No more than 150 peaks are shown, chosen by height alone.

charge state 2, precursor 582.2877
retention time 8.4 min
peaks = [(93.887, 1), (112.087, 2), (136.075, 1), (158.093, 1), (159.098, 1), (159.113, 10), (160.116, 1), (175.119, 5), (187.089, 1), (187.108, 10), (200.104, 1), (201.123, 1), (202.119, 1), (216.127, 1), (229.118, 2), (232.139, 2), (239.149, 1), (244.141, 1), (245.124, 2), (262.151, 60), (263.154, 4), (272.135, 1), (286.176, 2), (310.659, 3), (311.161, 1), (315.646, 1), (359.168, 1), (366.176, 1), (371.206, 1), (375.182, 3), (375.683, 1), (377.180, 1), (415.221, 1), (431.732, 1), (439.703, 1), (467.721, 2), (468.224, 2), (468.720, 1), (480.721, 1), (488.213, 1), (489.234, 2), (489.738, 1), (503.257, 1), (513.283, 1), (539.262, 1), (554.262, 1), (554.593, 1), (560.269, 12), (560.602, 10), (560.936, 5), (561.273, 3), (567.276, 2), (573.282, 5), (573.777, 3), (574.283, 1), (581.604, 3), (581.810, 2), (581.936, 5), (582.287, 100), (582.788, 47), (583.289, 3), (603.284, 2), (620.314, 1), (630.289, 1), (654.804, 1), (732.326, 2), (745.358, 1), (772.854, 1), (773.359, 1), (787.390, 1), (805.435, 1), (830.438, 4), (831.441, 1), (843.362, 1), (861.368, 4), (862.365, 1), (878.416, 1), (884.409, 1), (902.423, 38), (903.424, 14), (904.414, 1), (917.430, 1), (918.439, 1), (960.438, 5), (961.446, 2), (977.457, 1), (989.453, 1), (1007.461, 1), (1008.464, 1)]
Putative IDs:
#1 SVVEESRDSR [confident, 99%]
Mods: none
Error: +2.6 ppm
Explained intensity: 83%
Backbone bonds with an ion: 7 of 9
Protein: ATPase (FRAAL2341, Q0RN99)
Organism: Frankia alni
Neutral mass: 1162.561 Da
Explained peaks: imm(R-17) (112.09) | y1-17 (158.09) | a2 (159.11) | a2 isotope (160.12) | y1 (175.12) | b2 (187.11) | int(VE-28) (201.12) | int(VE) (229.12) | y2-18 (244.14) | y2-17 (245.12) | y2 (262.15) | y2 isotope (263.15) | int(RD) (272.14) | b3 (286.18) | y5(2+) (310.66) | y5(2+) isotope (311.16) | y3-18 (359.17) | y6-18(2+) (366.18) | y6(2+) (375.18) | y6(2+) isotope (375.68) | y3 (377.18) | b4 (415.22) | y7(2+) (439.70) | y8-17(2+) (480.72) | int(ESRD) (488.21) | y8(2+) (489.23) | y8(2+) isotope (489.74) | precursor-18(2+) (573.28) | precursor-17(2+) (573.78) | precursor-17(2+) isotope (574.28) | precursor(2+) (582.29) | precursor(2+) isotope (582.79) | precursor(2+) 2nd isotope (583.29) | y5-17 (603.28) | y5 (620.31) | y6-17 (732.33) | b7 (787.39) | y7-17 (861.37) | y7-17 isotope (862.37) | b8-18 (884.41) | b8 (902.42) | b8 isotope (903.42) | y8-17 (960.44) | y8-17 isotope (961.45) | y8 (977.46) | b9 (989.45)

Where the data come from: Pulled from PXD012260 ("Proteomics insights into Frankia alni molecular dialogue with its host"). Sample source (organism): Frankia alni ACN14a. Conditions of this sample: strain: ACN14a. Protein digestion was performed with trypsin. The data come from Q Exactive.